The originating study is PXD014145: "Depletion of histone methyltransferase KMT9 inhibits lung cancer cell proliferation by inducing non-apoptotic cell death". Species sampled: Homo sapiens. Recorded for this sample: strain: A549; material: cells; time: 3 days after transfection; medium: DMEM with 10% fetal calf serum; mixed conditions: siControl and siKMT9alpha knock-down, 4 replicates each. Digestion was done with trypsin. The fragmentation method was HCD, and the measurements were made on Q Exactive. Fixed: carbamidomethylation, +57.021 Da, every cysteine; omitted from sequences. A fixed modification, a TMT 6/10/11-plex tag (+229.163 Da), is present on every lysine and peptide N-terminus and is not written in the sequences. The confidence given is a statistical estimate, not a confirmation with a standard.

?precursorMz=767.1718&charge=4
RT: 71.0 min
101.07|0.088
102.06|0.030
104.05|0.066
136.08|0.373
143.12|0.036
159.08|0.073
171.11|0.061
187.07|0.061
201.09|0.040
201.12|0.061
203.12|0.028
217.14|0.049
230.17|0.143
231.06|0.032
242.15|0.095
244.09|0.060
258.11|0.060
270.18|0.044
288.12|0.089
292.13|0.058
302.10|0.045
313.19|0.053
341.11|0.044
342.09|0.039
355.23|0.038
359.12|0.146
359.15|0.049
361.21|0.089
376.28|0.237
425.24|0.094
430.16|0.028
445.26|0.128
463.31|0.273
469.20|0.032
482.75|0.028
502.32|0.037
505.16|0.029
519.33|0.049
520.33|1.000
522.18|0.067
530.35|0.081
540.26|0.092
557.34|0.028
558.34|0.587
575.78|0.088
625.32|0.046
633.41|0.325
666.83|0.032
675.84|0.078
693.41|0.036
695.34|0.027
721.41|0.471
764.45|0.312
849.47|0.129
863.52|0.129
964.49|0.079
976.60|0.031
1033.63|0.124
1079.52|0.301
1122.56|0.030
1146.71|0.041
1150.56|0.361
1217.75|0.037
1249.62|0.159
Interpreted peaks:
376.28,y_1 +K
463.31,y_2 +S
520.33,y_3 +G
633.41,y_4 +L
764.45,y_5 +M
863.52,y_6 +V
976.60,y_7 +L
1033.63,y_8 +G
1146.71,y_9 +L
1217.75,y_10 +A
445.26,b_2 +TN
558.34,b_3 +L
721.41,b_4 +Y
849.47,b_5 +Q
964.49,b_6 +D
1079.52,b_7 +D
1150.56,b_8 +A
1249.62,b_9 +V
502.32,y_3-H2O
530.35,a_3
693.41,a_4
1122.56,a_8
143.12,internal-AV-CO
159.08,internal-TG
171.11,internal-AV
187.07,internal-DA
201.09,internal-EA
201.12,internal-VT
231.06,internal-DD
242.15,internal-AGL
244.09,internal-QD
258.11,internal-GEA
270.18,internal-GLV
288.12,internal-TGE
292.13,internal-YQ
302.10,internal-DDA
313.19,internal-AAGL
355.23,internal-GLAL
359.12,internal-QDD
359.15,internal-TGEA
430.16,internal-QDDA
522.18,internal-YQDD
101.07,immonium Q
102.06,immonium E
104.05,immonium M
136.08,immonium Y
230.17,intact tag
First choice: TNLYQDDAVTGEAAGLALGLVMLGSK
Match confidence: high, 99%
Competing matches: n/a
Modifications: only the fixed ones
Theoretical neutral mass: 3064.6520 Da
Precursor mass error: +2.0 ppm
Protein match: 26S proteasome non-ATPase regulatory subunit 1 (PSMD1, Q99460)
Position in protein: 499-524
Species: Homo sapiens
Measured neutral mass: 3064.658 Da